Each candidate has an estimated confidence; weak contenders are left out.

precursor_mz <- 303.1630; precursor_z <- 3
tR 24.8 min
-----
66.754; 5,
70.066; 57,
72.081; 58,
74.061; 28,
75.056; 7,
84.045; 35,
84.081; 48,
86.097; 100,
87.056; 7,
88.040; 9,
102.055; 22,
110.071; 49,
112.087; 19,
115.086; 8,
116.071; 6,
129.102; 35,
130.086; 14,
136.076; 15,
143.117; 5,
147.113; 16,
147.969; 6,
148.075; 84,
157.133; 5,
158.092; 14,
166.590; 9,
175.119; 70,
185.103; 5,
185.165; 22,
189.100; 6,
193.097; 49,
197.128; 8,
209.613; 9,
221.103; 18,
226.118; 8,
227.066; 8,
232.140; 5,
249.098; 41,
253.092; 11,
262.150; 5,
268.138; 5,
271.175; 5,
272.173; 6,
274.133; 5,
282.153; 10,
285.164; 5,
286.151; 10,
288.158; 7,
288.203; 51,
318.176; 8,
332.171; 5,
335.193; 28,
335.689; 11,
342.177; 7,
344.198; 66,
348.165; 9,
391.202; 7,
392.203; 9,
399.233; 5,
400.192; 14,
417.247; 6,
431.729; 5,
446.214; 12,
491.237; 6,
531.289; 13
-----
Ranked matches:
  [Carbamidomethyl]-YRGGEIR	90%
Mods: carbamidomethylation on the N-terminus | Molecular formula: C38H62N14O12 | Precursor error: +0.0 ppm | Intensity explained: 43% | Cleavages seen: 5 of 6 | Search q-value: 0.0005 | Protein's organism: Mus musculus | Order taken from the database: none
Peak assignments:
-----
66.754; 5 (none),
70.066; 57 (none),
72.081; 58 (none),
74.061; 28 (none),
75.056; 7 (none),
84.045; 35 (E-18 immonium),
84.081; 48 (none),
86.097; 100 (L/I immonium),
87.056; 7 (none),
88.040; 9 (none),
102.055; 22 (E immonium),
110.071; 49 (none),
112.087; 19 (R-17 immonium),
115.086; 8 (none),
116.071; 6 (none),
129.102; 35 (none),
130.086; 14 (none),
136.076; 15 (Y immonium),
143.117; 5 (none),
147.113; 16 (none),
147.969; 6 (none),
148.075; 84 (none),
157.133; 5 (none),
158.092; 14 (y1-17),
166.590; 9 (none),
175.119; 70 (y1),
185.103; 5 (none),
185.165; 22 (none),
189.100; 6 (b2^2),
193.097; 49 (a1),
197.128; 8 (none),
209.613; 9 (none),
221.103; 18 (none),
226.118; 8 (none),
227.066; 8 (none),
232.140; 5 (none),
249.098; 41 (none),
253.092; 11 (none),
262.150; 5 (none),
268.138; 5 (none),
271.175; 5 (y2-17),
272.173; 6 (none),
274.133; 5 (none),
282.153; 10 (none),
285.164; 5 (none),
286.151; 10 (none),
288.158; 7 (none),
288.203; 51 (y2),
318.176; 8 (none),
332.171; 5 (none),
335.193; 28 (y6-18^2),
335.689; 11 (y6-17^2),
342.177; 7 (none),
344.198; 66 (y6^2),
348.165; 9 (none),
391.202; 7 (none),
392.203; 9 (none),
399.233; 5 (y3-18),
400.192; 14 (RGGE internal),
417.247; 6 (y3),
431.729; 5 (none),
446.214; 12 (none),
491.237; 6 (b4),
531.289; 13 (y5)
-----

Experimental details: Species: Mus musculus. Conditions of this sample: genotype: wild type. Proteolysis was carried out with trypsin. The instrument was Q Exactive Plus, and the fragmentation method was HCD.